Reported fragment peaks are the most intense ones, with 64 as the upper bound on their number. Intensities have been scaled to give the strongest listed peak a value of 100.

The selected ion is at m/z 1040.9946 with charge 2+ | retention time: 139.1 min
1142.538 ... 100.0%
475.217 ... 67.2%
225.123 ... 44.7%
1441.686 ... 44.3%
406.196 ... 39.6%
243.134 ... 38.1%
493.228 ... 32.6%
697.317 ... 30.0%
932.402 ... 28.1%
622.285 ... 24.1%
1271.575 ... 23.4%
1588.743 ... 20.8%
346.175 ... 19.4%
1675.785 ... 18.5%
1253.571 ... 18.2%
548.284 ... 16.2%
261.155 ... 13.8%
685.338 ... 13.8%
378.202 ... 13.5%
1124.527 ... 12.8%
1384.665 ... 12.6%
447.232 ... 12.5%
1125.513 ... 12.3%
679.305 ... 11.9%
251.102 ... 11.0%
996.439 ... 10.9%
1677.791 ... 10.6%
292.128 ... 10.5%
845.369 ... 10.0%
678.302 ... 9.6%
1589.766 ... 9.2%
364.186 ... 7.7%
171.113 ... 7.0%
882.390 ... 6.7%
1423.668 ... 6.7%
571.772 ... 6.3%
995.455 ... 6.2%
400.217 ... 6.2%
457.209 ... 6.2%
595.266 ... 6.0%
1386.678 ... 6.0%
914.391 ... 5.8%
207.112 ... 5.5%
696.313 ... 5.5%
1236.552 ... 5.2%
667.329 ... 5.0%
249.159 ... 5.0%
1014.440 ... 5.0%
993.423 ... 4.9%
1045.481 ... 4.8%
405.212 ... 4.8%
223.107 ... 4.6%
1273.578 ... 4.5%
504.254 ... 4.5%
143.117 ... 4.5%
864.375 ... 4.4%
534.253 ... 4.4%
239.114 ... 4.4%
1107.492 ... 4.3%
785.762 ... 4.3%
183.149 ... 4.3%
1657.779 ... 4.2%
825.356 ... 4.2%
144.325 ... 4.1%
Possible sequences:
* [Acetyl]-SLYSFGLEPLSC[Carbamidomethyl]HTWNK	0.99
Modified residues: acetylation on the N-terminus and carbamidomethylation on C12
Precursor mass error: +1.1 ppm
Explained intensity: 85%
Bond coverage: 14 of 16
From protein: Actin-related protein 2/3 complex subunit (zgc:86896, A0A671UDP1)
Protein positions: 2-18
Organism: Sparus aurata
Peaks accounted for: 261.155 y2 +NK, 447.232 y3 +W, 548.284 y4 +T, 685.338 y5 +H, 845.369 y6 +C[Carbamidomethyl], 932.402 y7 +S, 1045.481 y8 +L, 1142.538 y9 +P, 571.772 y9++, 1271.575 y10 +E, 1384.665 y11 +L, 1441.686 y12 +G, 1588.743 y13 +F, 1675.785 y14 +S, 243.134 b2 +[Acetyl]-SL, 406.196 b3 +Y, 493.228 b4 +S, 697.317 b6 +FG, 667.329 y5-H2O, 914.391 y7-H2O, 1124.527 y9-H2O, 1125.513 y9-NH3, 1253.571 y10-H2O, 1423.668 y12-H2O, 1657.779 y14-H2O, 225.123 b2-H2O, 475.217 b4-H2O, 622.285 b5-H2O, 679.305 b6-H2O, 378.202 a3, 143.117 internal GL-CO, 171.113 internal GL, 223.107 internal YS-CO, 239.114 internal HT, 251.102 internal YS, 292.128 internal SFG, 346.175 internal LYS-H2O, 364.186 internal LYS, 405.212 internal SFGL, 595.266 internal PLSC[Carbamidomethyl]H, 696.313 internal PLSC[Carbamidomethyl]HT

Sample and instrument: Organism of origin: Sparus aurata. Conditions of this sample: material: skin mucus; treatment: hypoxia. For digestion, trypsin was used. The instrument used was Q Exactive.